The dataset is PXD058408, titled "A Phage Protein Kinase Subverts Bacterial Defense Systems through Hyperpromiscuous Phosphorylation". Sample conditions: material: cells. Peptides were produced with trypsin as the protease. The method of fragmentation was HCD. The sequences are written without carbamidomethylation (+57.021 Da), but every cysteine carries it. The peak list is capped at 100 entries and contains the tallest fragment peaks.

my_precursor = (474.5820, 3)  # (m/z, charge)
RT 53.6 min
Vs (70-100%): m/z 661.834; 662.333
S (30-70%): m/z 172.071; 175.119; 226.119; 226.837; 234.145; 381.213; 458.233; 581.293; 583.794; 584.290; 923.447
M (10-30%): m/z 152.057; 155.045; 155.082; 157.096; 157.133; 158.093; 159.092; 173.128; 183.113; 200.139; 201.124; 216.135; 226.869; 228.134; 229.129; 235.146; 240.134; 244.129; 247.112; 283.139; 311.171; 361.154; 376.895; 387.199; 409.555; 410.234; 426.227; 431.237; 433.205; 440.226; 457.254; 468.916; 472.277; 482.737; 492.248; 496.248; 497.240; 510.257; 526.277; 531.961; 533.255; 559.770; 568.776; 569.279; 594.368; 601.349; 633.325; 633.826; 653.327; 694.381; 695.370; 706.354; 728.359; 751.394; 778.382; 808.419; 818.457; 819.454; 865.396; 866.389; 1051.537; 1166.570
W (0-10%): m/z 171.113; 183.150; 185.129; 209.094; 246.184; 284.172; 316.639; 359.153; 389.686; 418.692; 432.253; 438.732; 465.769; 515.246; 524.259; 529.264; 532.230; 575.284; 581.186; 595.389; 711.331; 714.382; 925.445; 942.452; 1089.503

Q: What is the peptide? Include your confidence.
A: VGVDKDNLAEFSK
Confidence: near certain

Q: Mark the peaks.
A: b2 at 157.096, y2-H2O at 216.135, y2 at 234.145, y3 at 381.213, y4-H2O at 492.248, y4 at 510.257, y9++ at 526.277, y10-NH3++ at 575.284, y5 at 581.293, y10++ at 583.794, y11++ at 633.325, y11++ 13C at 633.826, y12-NH3++ at 653.327, y12++ at 661.834, y12++ 13C at 662.333, y6 at 694.381, b7-NH3 at 711.331, b7 at 728.359, y7 at 808.419, y8 at 923.447, y9 at 1051.537, y10 at 1166.570

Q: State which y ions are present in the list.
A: y2, y3, y4, y5, y6, y7, y8, y9, y10, y11 and y12.

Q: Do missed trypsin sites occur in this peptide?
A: 1 altogether: after K5.